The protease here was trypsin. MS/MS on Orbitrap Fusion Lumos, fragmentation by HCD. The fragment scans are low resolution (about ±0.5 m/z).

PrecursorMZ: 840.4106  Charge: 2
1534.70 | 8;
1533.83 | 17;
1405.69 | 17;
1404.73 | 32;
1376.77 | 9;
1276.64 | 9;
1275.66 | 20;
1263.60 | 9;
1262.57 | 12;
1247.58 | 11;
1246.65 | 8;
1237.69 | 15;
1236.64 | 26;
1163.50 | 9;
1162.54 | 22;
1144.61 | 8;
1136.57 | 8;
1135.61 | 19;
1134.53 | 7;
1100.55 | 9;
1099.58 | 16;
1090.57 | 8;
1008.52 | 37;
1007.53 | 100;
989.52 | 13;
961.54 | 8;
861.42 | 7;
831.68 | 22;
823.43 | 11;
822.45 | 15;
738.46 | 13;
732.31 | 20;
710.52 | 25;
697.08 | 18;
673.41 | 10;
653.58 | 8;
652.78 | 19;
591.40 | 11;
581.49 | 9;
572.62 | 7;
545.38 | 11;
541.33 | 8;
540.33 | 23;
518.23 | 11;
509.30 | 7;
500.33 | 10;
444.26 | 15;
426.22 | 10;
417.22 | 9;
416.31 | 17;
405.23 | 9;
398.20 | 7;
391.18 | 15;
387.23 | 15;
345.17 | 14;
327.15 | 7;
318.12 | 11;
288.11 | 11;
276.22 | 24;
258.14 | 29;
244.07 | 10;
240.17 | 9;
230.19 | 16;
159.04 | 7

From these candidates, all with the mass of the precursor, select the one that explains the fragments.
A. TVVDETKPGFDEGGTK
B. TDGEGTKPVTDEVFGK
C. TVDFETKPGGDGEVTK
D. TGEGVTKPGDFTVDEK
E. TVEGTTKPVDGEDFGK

D, i.e. TGEGVTKPGDFTVDEK. The number of matched b and y ions is 4 for A, 3 for B, 1 for C, 16 for D and 4 for E.

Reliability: 0.99
Assignments: 159.04 = b2, 258.14 = y2-H2O, 276.22 = y2, 288.11 = b3, 327.15 = b4-H2O, 345.17 = b4, 391.18 = y3, 416.31 = a5, 426.22 = b5-H2O, 444.26 = b5, 545.38 = b6, 591.40 = y5, 673.41 = b7, 697.08 = y13++, 738.46 = y6, 831.68 = precursor-H2O++, 989.52 = y9-H2O, 1007.53 = y9, 1008.52 = y9 13C, 1135.61 = y10, 1136.57 = y10 13C, 1236.64 = y11, 1237.69 = y11 13C, 1404.73 = b14, 1405.69 = b14 13C, 1533.83 = b15, 1534.70 = b15 13C